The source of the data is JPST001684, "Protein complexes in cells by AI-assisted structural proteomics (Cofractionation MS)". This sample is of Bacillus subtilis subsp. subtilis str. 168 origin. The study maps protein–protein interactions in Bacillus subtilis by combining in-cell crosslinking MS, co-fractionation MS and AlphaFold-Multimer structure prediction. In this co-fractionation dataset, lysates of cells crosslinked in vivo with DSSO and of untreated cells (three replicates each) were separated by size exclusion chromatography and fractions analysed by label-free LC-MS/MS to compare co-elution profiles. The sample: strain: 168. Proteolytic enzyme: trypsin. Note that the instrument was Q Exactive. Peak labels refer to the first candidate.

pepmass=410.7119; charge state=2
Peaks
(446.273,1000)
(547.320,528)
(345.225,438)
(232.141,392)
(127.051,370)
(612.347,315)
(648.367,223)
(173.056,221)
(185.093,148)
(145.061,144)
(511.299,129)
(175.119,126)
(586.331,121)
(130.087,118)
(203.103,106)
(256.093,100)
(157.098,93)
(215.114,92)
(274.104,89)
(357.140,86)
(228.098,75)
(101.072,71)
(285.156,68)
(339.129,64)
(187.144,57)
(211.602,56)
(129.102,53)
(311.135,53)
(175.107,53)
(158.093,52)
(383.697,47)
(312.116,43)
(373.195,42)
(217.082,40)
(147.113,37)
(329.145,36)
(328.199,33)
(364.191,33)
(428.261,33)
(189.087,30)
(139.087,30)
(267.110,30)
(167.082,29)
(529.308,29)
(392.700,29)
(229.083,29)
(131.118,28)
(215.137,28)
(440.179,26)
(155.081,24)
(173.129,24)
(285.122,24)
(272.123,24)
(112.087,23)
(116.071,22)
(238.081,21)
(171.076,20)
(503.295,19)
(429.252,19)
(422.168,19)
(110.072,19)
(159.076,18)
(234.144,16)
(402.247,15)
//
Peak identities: 175.119 -> y1 +R, 232.141 -> y2 +G, 345.225 -> y3 +I, 446.273 -> y4 +T, 547.320 -> y5 +T, 648.367 -> y6 +T, 173.056 -> b2 +GD, 274.104 -> b3 +T, 158.093 -> y1-17, 215.114 -> y2-17, 328.199 -> y3-17, 428.261 -> y4-18, 529.308 -> y5-18, 373.195 -> y7-18^2, 256.093 -> b3-18, 357.140 -> b4-18, 145.061 -> a2, 175.107 -> int. TT-28, 185.093 -> int. TT-18, 187.144 -> int. TI-28, 189.087 -> int. DT-28, 203.103 -> int. TT, 215.137 -> int. TI, 217.082 -> int. DT, 112.087 -> imm R-17
Matches:
- GDTTTIGR, probability 0.99
Elemental formula: C32H57N11O14 | Calculated monoisotopic mass: 819.4086 Da | Matched intensity: 64% | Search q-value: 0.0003 | Source protein: Aspartokinase 1 (dapG, Q04795) | Organism: Bacillus subtilis | Observed mass: 819.409 Da | Order taken from the database: G1-D2